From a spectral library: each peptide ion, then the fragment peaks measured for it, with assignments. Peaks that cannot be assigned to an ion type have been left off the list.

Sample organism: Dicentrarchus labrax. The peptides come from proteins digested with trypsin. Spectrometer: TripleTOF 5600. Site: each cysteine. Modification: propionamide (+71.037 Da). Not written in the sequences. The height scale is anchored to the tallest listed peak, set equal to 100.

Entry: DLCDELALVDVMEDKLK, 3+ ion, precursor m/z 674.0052
  201.126 = 100% "a2"
  261.092 = 6% "int(ME)"
  358.159 = 15% "int(DEL)"
  375.165 = 12% "a3"
  388.289 = 11% "y3"
  504.212 = 9% "int(MEDK)"
  532.209 = 18% "int(LCDE)"
  597.964 = 9% "y15^3"
  630.848 = 15% "y11^2"
  763.400 = 40% "y6"
  809.429 = 40% "y14^2"
  831.341 = 15% "b7"
  862.469 = 27% "y7"
  977.494 = 46% "y8"
  1076.574 = 64% "y9"
  1189.646 = 14% "y10"
  1373.776 = 10% "y12"
  1791.891 = 67% "y15"
Probability correct: 99%

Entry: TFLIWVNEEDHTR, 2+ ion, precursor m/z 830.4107
  221.131 = 39% "a2"
  249.126 = 37% "b2"
  276.167 = 4% "y2"
  300.168 = 5% "int(IW)"
  344.199 = 6% "b3-H2O"
  362.209 = 67% "b3"
  413.230 = 21% "y3"
  447.296 = 8% "a4"
  475.298 = 16% "b4"
  528.245 = 5% "y4"
  643.355 = 5% "b5-H2O"
  657.292 = 14% "y5"
  661.365 = 13% "b5"
  706.353 = 8% "y11^2"
  786.342 = 7% "y6"
  883.366 = 5% "y7-NH3"
  900.376 = 63% "y7"
  999.446 = 51% "y8"
  1168.502 = 5% "y9-NH3"
  1185.529 = 100% "y9"
  1298.603 = 20% "y10"
  1411.678 = 9% "y11"
  1485.688 = 3% "b12"
  1659.816 = 96% "p"
Probability correct: 99%

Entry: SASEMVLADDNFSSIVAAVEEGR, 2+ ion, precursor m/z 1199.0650
  217.080 = 6% "int(SE)"
  231.116 = 5% "int(MV)"
  232.137 = 17% "y2"
  348.120 = 16% "int(SEM)"
  357.144 = 28% "b4-H2O"
  361.186 = 26% "y3"
  375.151 = 18% "b4"
  488.177 = 35% "b5-H2O"
  490.221 = 84% "y4"
  506.192 = 34% "b5"
  577.268 = 13% "a6"
  587.246 = 34% "b6-H2O"
  589.286 = 54% "y5"
  605.258 = 48% "b6"
  660.329 = 62% "y6"
  700.336 = 23% "b7-H2O"
  718.340 = 32% "b7"
  731.369 = 100% "y7"
  771.366 = 24% "b8-H2O"
  789.374 = 22% "b8"
  830.440 = 78% "y8"
  886.398 = 5% "b9-H2O"
  904.411 = 12% "b9"
  943.513 = 23% "y9"
  1019.424 = 8% "b10"
  1030.553 = 41% "y10"
  1117.585 = 67% "y11"
  1133.497 = 12% "b11"
  1264.657 = 39% "y12"
  1280.528 = 12% "b12"
  1349.561 = 10% "b13-H2O"
  1361.671 = 5% "y13-NH3"
  1367.593 = 5% "b13"
  1378.697 = 46% "y13"
  1476.706 = 4% "y14-NH3"
  1493.724 = 60% "y14"
  2397.118 = 29% "p"
Probability correct: 99%